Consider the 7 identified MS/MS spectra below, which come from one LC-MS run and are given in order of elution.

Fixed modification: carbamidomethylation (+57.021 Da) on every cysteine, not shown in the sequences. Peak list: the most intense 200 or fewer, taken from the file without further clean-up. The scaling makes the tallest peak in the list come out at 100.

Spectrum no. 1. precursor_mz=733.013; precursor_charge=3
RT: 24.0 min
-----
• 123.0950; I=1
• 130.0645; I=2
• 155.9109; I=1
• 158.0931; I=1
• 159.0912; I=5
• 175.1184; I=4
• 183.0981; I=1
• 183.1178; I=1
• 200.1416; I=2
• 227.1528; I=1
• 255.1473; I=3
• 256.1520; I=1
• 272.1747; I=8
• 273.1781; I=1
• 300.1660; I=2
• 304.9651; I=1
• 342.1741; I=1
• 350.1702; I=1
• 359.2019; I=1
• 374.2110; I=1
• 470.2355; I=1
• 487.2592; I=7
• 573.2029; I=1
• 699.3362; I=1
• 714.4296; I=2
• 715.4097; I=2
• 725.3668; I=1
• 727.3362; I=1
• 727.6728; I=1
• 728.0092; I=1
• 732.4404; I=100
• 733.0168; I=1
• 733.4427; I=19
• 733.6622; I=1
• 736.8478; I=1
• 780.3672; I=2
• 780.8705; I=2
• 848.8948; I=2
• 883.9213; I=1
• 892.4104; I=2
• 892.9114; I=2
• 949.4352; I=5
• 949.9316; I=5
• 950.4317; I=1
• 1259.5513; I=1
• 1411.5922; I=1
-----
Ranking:
  WLNSHSGRPSTTSSPDQPSR (0.90)
Protein match: Phosphatidylinositol-3,5-bisphosphate 3-phosphatase MTMR3 (Mtmr3, Q8K296)
Fragment matches: y1 at 175.1184, y3 at 359.2019, y4 at 487.2592, y6 at 699.3362, y6^2 at 350.1702, y14^2 at 736.8478, y15^2 at 780.3672, y16^2 at 848.8948, y17^2 at 892.4104, y18^2 at 949.4352, b2 at 300.1660, y1-17 at 158.0931, y3-17 at 342.1741, y4-17 at 470.2355, a2 at 272.1747, parent-17^3 at 727.3362, immonium W at 159.0912, a2 13C at 273.1781, parent-17^3 13C at 727.6728, parent-17^3 13C2 at 728.0092, y15^2 13C at 780.8705, y17^2 13C at 892.9114, y18^2 13C at 949.9316, y18^2 13C2 at 950.4317

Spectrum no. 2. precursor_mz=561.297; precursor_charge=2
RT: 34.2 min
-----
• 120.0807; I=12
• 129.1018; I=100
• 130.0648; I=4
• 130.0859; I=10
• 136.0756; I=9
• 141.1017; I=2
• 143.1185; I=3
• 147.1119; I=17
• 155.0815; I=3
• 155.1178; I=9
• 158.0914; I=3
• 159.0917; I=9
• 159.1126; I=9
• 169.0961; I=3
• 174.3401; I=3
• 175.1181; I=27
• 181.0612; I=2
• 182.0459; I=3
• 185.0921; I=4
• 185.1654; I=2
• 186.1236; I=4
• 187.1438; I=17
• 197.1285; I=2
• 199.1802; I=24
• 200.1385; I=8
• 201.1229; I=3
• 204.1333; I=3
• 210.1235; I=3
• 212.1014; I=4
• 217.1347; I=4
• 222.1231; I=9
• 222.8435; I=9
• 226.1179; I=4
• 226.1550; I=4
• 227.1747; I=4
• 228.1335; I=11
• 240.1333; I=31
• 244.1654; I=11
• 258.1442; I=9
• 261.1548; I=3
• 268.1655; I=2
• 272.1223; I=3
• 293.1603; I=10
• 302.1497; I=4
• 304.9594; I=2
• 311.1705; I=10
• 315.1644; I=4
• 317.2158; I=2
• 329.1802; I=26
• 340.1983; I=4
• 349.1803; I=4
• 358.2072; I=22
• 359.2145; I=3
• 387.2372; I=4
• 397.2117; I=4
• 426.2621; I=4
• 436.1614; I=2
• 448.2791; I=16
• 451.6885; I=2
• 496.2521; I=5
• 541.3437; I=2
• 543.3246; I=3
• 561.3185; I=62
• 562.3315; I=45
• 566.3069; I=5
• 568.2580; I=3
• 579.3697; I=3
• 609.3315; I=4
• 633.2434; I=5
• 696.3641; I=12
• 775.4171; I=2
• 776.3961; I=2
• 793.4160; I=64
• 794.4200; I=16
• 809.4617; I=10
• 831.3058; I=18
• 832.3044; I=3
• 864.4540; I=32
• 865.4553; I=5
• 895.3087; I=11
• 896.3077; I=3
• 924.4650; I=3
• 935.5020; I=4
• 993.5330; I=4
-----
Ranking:
  EKAPSLFSSR (0.99)
Fragment matches: y1 at 175.1181, y3 at 349.1803, y4 at 496.2521, y5 at 609.3315, y6 at 696.3641, y7 at 793.4160, y7^2 at 397.2117, y8 at 864.4540, b2 at 258.1442, b3 at 329.1802, y1-17 at 158.0914, y7-17 at 776.3961, b2-18 at 240.1333, b3-18 at 311.1705, immonium F at 120.0807, y7 13C at 794.4200, y8 13C at 865.4553

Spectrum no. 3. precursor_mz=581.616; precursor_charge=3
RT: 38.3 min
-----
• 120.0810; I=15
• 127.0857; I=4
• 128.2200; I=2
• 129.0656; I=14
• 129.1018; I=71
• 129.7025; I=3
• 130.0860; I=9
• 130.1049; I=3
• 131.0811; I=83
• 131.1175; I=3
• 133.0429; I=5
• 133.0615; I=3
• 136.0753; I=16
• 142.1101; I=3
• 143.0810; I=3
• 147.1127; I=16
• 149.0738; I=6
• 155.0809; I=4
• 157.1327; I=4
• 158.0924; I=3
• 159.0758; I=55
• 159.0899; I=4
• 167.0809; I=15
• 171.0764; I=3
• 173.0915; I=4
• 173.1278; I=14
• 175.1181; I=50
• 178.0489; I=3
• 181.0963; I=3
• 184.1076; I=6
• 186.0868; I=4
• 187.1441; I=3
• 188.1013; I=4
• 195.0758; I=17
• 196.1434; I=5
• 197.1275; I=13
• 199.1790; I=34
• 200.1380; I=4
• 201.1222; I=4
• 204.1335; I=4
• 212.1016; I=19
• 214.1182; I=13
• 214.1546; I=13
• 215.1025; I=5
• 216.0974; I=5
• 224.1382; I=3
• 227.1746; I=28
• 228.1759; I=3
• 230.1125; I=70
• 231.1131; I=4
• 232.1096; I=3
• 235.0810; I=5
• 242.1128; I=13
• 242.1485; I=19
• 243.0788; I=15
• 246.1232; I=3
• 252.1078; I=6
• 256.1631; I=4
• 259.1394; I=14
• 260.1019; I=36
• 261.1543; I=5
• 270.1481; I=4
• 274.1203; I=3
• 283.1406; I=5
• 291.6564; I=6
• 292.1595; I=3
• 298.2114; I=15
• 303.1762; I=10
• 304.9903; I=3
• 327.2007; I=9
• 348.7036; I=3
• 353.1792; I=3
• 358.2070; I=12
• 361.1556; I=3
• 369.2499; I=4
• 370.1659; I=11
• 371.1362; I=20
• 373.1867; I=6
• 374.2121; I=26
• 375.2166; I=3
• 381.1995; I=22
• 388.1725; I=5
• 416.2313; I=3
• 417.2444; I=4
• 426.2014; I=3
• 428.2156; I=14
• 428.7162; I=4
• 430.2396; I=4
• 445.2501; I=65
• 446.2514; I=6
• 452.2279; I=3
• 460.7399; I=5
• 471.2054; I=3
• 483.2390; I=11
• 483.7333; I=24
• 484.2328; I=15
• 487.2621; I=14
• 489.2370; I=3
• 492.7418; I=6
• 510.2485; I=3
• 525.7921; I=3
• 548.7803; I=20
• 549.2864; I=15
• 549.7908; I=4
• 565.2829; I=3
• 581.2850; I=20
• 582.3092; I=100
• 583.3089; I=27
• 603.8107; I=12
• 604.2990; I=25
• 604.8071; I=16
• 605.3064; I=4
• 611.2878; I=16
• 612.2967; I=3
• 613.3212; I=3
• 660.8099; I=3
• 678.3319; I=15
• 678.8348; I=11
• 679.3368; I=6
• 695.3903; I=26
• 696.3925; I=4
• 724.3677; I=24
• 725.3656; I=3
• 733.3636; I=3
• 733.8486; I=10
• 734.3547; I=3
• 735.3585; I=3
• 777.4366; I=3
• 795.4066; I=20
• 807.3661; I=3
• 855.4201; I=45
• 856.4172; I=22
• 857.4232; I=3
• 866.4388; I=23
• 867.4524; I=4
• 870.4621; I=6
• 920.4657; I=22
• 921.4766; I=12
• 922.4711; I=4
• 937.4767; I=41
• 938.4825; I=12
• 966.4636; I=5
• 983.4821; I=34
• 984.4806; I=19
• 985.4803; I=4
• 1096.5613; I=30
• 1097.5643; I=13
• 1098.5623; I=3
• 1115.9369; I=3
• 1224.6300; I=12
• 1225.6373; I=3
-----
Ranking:
  SATQMQLQCLHAAQR (0.99)
Protein match: DNA excision repair protein ERCC-6-like (Ercc6l, Q8BHK9)
Fragment matches: y1 at 175.1181, y2 at 303.1762, y3 at 374.2121, y4 at 445.2501, y5^2 at 291.6564, y6 at 695.3903, y7 at 855.4201, y7^2 at 428.2156, y8 at 983.4821, y9 at 1096.5613, y9^2 at 548.7803, y10 at 1224.6300, y11^2 at 678.3319, b2 at 159.0758, y1-17 at 158.0924, y5-17 at 565.2829, y5-17^2 at 283.1406, y8-17 at 966.4636, y8-17^2 at 483.7333, y10-17^2 at 604.2990, y12-17^2 at 733.8486, b3-18 at 242.1128, b4-18 at 370.1659, a2 at 131.0811, int. MQL at 373.1867, immonium C(cam) at 133.0429, y5^2 13C at 292.1595, y3 13C at 375.2166, y7^2 13C at 428.7162, y4 13C at 446.2514, y8-17^2 13C at 484.2328, y9^2 13C at 549.2864, y9^2 13C2 at 549.7908, y11^2 13C at 678.8348, y11^2 13C2 at 679.3368, y6 13C at 696.3925, y12-17^2 13C at 734.3547, y7 13C at 856.4172, y7 13C2 at 857.4232, y8 13C at 984.4806, y8 13C2 at 985.4803, y9 13C at 1097.5643, y9 13C2 at 1098.5623, y10 13C at 1225.6373

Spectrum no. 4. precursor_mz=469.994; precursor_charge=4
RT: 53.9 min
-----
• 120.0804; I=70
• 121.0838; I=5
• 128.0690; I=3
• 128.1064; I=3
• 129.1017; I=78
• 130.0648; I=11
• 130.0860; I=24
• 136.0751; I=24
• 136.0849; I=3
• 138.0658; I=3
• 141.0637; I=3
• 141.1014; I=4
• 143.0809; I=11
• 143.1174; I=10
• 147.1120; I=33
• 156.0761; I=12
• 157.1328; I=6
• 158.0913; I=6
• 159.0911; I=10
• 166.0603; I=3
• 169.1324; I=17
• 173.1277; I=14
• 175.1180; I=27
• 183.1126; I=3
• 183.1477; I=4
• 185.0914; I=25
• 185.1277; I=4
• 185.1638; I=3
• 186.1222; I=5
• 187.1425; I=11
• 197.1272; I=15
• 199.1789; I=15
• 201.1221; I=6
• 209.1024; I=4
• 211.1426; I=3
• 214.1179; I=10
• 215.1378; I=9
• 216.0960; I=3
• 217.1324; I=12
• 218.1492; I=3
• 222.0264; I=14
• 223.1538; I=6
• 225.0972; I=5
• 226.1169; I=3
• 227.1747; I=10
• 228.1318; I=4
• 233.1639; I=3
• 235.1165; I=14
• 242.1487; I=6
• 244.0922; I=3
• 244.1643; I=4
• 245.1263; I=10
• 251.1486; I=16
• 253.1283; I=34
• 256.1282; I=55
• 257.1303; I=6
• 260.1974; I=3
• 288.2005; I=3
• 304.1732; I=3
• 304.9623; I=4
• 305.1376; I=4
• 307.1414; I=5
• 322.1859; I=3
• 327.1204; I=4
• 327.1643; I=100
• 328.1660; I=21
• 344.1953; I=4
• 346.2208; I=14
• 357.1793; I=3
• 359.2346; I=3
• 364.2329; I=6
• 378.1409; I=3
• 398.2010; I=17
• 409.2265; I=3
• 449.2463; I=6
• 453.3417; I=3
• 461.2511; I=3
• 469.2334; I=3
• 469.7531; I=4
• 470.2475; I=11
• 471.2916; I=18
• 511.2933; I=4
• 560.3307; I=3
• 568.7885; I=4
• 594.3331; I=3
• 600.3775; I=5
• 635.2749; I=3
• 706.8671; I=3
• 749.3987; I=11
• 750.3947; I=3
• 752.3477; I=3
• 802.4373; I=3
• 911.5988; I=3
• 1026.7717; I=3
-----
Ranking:
  HILFTEDSGKPFVVCK (0.90)
Protein match: Trimethylguanosine synthase (Tgs1, Q923W1)
Fragment matches: y1 at 147.1120, y2 at 307.1414, y6 at 749.3987, y10^2 at 568.7885, b2 at 251.1486, b3 at 364.2329, y1-18 at 129.1017, y1-17 at 130.0860, b3-18 at 346.2208, b5-18 at 594.3331, a2 at 223.1538, int. PFV at 344.1953, immonium F at 120.0804, immonium F 13C at 121.0838

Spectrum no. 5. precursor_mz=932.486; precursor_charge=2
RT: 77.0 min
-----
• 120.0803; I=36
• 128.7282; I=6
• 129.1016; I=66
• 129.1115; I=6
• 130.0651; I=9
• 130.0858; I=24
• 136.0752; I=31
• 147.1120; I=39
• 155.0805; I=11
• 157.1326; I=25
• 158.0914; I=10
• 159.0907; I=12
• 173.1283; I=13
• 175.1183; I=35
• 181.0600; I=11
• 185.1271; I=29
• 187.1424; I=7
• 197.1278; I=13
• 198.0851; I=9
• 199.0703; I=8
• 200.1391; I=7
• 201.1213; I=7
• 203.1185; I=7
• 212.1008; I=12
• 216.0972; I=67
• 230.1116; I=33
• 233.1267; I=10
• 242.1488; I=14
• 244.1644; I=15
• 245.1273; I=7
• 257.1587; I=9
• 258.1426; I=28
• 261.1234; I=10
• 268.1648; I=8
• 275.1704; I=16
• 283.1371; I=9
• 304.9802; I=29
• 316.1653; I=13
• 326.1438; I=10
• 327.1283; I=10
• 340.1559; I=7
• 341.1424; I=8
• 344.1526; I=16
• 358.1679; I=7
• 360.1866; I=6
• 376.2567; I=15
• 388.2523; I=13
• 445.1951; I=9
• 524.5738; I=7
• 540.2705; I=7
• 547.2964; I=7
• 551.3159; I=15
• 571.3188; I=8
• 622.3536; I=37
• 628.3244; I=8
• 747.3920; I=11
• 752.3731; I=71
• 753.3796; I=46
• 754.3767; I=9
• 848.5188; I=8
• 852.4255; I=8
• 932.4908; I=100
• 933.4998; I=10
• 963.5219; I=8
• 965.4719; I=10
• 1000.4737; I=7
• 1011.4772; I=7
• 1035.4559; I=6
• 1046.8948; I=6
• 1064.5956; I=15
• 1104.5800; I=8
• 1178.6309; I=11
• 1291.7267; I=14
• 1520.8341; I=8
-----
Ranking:
  SQQTQLNTDLIAYLQK (0.99)
Protein match: RWD domain-containing protein 2B (Rwdd2b, Q99M03)
Fragment matches: y1 at 147.1120, y2 at 275.1704, y3 at 388.2523, y4 at 551.3159, y5 at 622.3536, y7 at 848.5188, y9 at 1064.5956, y10 at 1178.6309, y11 at 1291.7267, y13 at 1520.8341, b2 at 216.0972, b3 at 344.1526, y1-18 at 129.1016, y1-17 at 130.0858, y2-18 at 257.1587, y2-17 at 258.1426, b2-18 at 198.0851, b2-17 at 199.0703, b3-18 at 326.1438, b3-17 at 327.1283, parent^2 at 932.4908, int. QQT at 358.1679, immonium Y at 136.0752

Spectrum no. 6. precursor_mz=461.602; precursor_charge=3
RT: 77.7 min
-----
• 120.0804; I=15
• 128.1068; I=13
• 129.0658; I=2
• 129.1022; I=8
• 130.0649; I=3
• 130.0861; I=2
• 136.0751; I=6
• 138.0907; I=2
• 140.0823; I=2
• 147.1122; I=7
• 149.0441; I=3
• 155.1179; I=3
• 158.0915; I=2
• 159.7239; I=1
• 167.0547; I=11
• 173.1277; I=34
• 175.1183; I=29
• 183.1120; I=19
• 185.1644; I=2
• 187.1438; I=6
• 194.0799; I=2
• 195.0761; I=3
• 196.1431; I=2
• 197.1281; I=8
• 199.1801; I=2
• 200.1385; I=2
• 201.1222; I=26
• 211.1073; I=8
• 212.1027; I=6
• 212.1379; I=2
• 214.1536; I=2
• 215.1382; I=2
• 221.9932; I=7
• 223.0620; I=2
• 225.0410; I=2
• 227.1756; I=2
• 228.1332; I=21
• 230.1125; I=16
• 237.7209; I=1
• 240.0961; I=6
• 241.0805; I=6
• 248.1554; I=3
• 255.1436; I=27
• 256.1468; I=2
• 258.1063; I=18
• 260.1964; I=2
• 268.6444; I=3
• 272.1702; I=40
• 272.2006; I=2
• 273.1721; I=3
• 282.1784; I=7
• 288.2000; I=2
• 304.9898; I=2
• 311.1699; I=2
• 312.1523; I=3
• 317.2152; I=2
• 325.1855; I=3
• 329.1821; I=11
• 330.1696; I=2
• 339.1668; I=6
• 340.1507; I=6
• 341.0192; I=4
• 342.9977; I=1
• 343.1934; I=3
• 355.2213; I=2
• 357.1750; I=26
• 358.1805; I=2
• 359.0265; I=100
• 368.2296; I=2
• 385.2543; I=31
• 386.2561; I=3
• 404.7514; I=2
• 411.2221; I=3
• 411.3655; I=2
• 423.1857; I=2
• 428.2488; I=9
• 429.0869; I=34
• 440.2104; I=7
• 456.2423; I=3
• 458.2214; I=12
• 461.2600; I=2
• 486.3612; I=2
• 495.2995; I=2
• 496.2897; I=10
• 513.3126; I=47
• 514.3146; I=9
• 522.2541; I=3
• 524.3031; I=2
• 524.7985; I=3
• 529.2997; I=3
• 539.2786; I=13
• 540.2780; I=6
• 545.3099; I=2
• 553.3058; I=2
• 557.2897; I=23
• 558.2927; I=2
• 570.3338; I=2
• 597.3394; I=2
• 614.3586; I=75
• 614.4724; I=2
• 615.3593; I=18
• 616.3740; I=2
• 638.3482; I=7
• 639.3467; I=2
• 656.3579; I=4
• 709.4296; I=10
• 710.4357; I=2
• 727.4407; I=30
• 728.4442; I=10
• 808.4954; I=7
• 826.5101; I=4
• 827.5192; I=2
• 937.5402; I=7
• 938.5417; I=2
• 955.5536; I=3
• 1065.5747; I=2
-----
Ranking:
  VTVQEVLTQLPR (0.98)
Protein match: Focadhesin (Focad, A2AKG8)
Fragment matches: y1 at 175.1183, y2 at 272.1702, y3 at 385.2543, y4 at 513.3126, y5 at 614.3586, y6 at 727.4407, y7 at 826.5101, y8 at 955.5536, b2 at 201.1222, b4 at 428.2488, b5 at 557.2897, b6 at 656.3579, y1-17 at 158.0915, y2-17 at 255.1436, y3-17 at 368.2296, y4-18 at 495.2995, y4-17 at 496.2897, y6-18 at 709.4296, y6-18^2 at 355.2213, y7-18 at 808.4954, y7-18^2 at 404.7514, y8-18 at 937.5402, b2-18 at 183.1120, b3-18 at 282.1784, b4-17 at 411.2221, b5-18 at 539.2786, b6-18 at 638.3482, a2 at 173.1277, int. LT-28 at 187.1438, int. LT-18 at 197.1281, int. VQ-28 at 200.1385, int. TQ-18 at 212.1027, int. LT at 215.1382, int. VQ at 228.1332, int. TQ at 230.1125, int. QE-18 at 240.0961, int. QE at 258.1063, int. TVQ-18 at 311.1699, int. LTQ-18 at 325.1855, int. TVQ at 329.1821, int. VQE-18 at 339.1668, int. LTQ at 343.1934, int. VQE at 357.1750, int. VQEV at 456.2423, int. TVQE at 458.2214, y2-17 13C at 256.1468, y2 13C at 273.1721, int. VQE 13C at 358.1805, y3 13C at 386.2561, y4 13C at 514.3146, b5-18 13C at 540.2780, b5 13C at 558.2927, y5 13C at 615.3593, b6-18 13C at 639.3467, y6-18 13C at 710.4357, y6 13C at 728.4442, y7 13C at 827.5192, y8-18 13C at 938.5417

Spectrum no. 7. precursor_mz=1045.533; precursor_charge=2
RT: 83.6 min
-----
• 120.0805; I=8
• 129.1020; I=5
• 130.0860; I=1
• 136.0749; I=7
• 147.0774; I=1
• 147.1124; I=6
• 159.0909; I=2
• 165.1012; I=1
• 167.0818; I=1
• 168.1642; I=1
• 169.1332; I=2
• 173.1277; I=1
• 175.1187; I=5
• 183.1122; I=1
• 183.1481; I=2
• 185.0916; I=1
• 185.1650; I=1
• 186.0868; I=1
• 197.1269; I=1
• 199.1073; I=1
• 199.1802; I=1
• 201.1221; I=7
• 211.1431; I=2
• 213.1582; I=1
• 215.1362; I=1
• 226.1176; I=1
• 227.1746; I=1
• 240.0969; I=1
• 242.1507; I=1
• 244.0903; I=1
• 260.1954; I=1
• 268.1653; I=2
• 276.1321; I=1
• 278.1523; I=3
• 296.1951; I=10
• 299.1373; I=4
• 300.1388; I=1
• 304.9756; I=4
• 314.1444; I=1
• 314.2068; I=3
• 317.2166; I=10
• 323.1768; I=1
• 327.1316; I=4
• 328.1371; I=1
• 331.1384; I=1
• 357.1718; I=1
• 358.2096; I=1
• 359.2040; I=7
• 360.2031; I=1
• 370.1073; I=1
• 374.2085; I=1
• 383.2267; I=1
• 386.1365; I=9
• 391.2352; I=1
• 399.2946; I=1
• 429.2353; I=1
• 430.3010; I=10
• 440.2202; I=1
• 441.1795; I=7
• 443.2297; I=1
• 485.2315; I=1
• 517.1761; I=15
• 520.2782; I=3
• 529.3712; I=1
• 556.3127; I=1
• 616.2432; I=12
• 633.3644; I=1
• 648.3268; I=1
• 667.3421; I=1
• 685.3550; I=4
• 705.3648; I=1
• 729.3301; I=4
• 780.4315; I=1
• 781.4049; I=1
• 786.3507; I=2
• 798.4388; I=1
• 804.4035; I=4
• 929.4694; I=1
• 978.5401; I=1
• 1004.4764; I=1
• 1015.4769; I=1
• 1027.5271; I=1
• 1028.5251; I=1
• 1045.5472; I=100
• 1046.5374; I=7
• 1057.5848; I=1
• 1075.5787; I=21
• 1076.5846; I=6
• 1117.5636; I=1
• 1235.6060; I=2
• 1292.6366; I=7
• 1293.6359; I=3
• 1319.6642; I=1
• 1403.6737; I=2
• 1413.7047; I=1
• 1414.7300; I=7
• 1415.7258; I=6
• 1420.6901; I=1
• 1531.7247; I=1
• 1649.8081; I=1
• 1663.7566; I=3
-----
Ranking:
  LSLLDQQGCPPTFLELMK (0.99)
Protein match: Paraneoplastic antigen-like protein 5 (Pnma5, Q5DTT8)
Fragment matches: y1 at 147.1124, y2 at 278.1523, y3 at 391.2352, y4 at 520.2782, y5 at 633.3644, y6 at 780.4315, y8 at 978.5401, y9 at 1075.5787, y10 at 1235.6060, y11 at 1292.6366, y12 at 1420.6901, y14 at 1663.7566, b2 at 201.1221, b3 at 314.2068, b7 at 798.4388, b9 at 1015.4769, y1-18 at 129.1020, y1-17 at 130.0860, y3-17 at 374.2085, y9-18 at 1057.5848, y12-17 at 1403.6737, y13-17 at 1531.7247, b2-18 at 183.1122, b3-18 at 296.1951, b7-17 at 781.4049, a2 at 173.1277, int. QQG at 314.1444, int. SLLD at 429.2353, int. PPTF at 443.2297, int. LDQQ at 485.2315, int. PPTFL at 556.3127, int. PPTFLE at 685.3550, immonium F at 120.0805, y9 13C at 1076.5846, y11 13C at 1293.6359

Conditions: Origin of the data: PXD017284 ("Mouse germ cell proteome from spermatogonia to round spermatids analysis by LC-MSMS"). Derived from Mus musculus. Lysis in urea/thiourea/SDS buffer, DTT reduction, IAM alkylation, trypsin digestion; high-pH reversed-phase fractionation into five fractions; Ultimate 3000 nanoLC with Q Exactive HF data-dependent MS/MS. Experimental condition: material: male germ cells; fraction: fraction 4. Proteins were cut into peptides with trypsin. Note that the data were acquired on Q Exactive HF with HCD fragmentation.